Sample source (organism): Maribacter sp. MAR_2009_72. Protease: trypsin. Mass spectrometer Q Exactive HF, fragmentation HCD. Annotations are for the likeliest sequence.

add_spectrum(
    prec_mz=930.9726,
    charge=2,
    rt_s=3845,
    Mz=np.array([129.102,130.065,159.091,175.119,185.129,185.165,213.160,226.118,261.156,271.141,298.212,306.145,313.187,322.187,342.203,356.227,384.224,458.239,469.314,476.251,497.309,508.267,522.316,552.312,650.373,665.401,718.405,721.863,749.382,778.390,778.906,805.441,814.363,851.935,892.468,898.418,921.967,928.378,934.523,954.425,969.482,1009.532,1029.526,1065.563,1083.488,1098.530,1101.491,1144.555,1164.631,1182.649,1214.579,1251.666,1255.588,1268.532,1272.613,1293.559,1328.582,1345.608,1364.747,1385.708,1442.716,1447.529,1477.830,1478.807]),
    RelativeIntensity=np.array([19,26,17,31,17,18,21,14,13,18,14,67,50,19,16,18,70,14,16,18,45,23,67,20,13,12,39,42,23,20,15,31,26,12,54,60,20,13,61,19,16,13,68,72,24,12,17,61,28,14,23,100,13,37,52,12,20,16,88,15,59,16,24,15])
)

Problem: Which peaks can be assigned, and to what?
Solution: 175.119 y1 +R | 322.187 y2 +F | 508.267 y3 +W | 718.405 y5 +PI | 805.441 y6 +S | 892.468 y7 +S | 1029.526 y8 +H | 1144.555 y9 +D | 1272.613 y10 +Q | 1385.708 y11 +L | 1442.716 y12 +G | 721.863 y12^2 | 851.935 y14^2 +FI | 306.145 b3 +TGF | 476.251 b5 +IG | 969.482 b9 | 1255.588 y10-NH3 | 458.239 b5-H2O | 921.967 precursor-H2O^2 | 159.091 W immonium

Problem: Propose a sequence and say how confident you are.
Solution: TGFIGLQDHSSPIWFR
Assignment confidence: 99%